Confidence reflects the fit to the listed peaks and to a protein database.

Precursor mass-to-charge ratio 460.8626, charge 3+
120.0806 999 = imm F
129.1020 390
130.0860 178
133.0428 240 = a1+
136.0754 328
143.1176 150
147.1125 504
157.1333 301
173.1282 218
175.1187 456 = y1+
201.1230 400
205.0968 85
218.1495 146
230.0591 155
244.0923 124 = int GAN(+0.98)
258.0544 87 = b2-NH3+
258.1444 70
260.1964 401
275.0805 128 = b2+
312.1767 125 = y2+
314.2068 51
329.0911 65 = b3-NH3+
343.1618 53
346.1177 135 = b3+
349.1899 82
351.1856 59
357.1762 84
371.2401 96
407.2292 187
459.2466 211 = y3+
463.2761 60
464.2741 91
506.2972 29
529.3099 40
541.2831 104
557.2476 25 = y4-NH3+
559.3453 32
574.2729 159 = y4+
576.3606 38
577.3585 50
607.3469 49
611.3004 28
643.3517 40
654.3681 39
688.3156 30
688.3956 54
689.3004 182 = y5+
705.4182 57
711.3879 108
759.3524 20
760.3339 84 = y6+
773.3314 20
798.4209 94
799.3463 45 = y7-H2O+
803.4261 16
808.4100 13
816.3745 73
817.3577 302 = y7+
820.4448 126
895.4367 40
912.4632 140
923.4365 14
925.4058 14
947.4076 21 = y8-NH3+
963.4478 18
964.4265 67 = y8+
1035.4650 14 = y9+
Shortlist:
* C(+57.02)NAAFGAN(+0.98)DFHR | near certain
Mods: carbamidomethylation on C1 and deamidation on N8; Formula: C58H81N19O19S; Calculated mass: 1379.5677 Da; Error: -1.2 ppm; Matched intensity: 39%; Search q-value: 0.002; Precursor neutral mass: 1379.566 Da; Stretches of unproven order: C1-N2

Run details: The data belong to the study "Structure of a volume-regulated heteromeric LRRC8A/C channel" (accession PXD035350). The study's record names Homo sapiens and Mus musculus. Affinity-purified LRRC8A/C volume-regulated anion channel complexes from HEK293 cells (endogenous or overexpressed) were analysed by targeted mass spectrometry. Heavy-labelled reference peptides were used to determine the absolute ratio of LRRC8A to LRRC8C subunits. Digested with trypsin. The instrument used was Orbitrap Exploris 480.